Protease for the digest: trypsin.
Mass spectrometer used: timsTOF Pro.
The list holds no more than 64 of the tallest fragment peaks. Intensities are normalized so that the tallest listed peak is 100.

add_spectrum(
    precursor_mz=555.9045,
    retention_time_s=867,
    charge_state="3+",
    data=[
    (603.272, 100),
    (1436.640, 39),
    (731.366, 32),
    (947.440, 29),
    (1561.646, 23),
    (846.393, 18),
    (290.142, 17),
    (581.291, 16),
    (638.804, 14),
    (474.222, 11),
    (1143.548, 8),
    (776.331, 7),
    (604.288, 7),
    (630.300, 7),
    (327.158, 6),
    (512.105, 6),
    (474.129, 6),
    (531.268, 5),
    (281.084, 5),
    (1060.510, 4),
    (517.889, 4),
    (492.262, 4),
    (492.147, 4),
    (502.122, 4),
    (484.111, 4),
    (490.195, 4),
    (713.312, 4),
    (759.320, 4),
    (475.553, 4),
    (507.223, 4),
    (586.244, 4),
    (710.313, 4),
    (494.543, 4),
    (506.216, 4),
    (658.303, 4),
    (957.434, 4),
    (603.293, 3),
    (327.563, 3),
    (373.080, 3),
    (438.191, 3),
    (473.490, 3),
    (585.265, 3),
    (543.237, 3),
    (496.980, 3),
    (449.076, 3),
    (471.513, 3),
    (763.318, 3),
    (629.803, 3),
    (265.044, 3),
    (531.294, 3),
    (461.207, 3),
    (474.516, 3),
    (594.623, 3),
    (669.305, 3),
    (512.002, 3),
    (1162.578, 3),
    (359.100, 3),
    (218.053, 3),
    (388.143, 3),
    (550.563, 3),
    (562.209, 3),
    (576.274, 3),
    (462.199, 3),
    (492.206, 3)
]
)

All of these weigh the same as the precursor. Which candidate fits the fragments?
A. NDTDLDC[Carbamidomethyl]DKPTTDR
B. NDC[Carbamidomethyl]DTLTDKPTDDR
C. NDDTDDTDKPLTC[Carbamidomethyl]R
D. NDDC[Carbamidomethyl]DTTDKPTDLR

Candidate B. For the b and y ions, the match counts are 3 for A, 12 for B, 2 for C and 3 for D.

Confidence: confident, 99%
Fragment ions:
ion	m/z
y2	290.14
b3-17	373.08
y3-17	388.14
y8^2	474.22
C[Carbamidomethyl]DTL internal	490.20
y4	506.22
y13^3	517.89
y10^2	581.29
y5-18	585.27
y5-17	586.24
y5	603.27
y11-18^2	629.80
y11-17^2	630.30
y11^2	638.80
y12-17^2	710.31
y6	731.37
y13^2	776.33
y7	846.39
y8	947.44
y9	1060.51
y10-18	1143.55
y12	1436.64